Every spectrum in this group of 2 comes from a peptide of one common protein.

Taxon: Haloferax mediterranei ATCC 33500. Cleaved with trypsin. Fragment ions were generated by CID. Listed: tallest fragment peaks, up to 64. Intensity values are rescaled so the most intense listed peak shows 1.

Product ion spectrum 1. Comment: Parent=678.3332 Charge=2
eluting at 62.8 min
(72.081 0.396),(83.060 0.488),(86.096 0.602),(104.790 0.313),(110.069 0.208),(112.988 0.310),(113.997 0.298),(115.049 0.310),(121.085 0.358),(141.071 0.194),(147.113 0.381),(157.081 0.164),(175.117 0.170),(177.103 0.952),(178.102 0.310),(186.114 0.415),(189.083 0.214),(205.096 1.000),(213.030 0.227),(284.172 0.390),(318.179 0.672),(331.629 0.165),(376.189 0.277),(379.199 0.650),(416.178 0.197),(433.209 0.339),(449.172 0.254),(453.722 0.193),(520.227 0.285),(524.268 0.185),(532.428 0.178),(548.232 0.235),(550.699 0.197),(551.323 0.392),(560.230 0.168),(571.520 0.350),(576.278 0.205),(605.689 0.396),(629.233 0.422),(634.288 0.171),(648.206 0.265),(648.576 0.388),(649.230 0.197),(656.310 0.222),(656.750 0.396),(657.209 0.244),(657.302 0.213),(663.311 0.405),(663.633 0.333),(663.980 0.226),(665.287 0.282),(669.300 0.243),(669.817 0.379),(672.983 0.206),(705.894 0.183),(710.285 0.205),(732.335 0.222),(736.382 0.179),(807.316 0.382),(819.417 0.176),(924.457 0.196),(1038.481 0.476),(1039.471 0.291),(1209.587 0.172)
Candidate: GFLDDEQGPIHK
Match probability: 99%
Labelled peaks: 147.113: y1; 284.172: y2; 551.323: y5; 1038.481: y9; 576.278: y10++; 205.096: b2; 318.179: b3; 433.209: b4; 548.232: b5; 453.722: y8-NH3++; 177.103: a2; 669.817: precursor-NH3++; 86.096: imm. L/I; 110.069: imm. H

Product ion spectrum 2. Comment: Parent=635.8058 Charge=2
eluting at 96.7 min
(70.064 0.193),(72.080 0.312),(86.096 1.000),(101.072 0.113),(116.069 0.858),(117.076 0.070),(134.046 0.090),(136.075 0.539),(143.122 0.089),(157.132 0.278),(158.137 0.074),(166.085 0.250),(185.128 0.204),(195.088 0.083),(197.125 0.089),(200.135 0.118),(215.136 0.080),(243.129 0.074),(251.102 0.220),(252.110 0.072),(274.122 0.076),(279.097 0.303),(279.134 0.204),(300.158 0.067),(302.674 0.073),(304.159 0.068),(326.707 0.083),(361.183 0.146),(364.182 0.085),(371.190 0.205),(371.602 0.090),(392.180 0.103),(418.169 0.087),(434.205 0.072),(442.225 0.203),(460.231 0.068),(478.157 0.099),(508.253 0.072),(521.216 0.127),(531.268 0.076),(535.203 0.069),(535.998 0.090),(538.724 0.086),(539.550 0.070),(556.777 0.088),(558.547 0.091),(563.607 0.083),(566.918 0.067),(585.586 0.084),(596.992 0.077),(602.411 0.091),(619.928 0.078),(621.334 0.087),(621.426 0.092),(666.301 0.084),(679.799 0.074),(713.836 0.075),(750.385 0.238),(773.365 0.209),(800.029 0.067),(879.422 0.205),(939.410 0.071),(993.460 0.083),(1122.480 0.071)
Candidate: N[+0.9840]YLEELFGER
Match probability: 98%
Labelled peaks: 304.159: y2; 361.183: y3; 508.253: y4; 621.334: y5; 750.385: y6; 879.422: y7; 279.097: b2; 392.180: b3; 521.216: b4; 251.102: a2; 364.182: a3; 86.096: imm. L/I; 136.075: imm. Y

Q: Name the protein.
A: Respiratory nitrate reductase subunit beta (narH, I3R9M8).

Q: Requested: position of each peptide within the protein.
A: GFLDDEQGPIHK (241-252), NYLEELFGER (299-308).

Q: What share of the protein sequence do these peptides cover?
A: Residues covered: 22; residues in the protein: 352; coverage: 6%.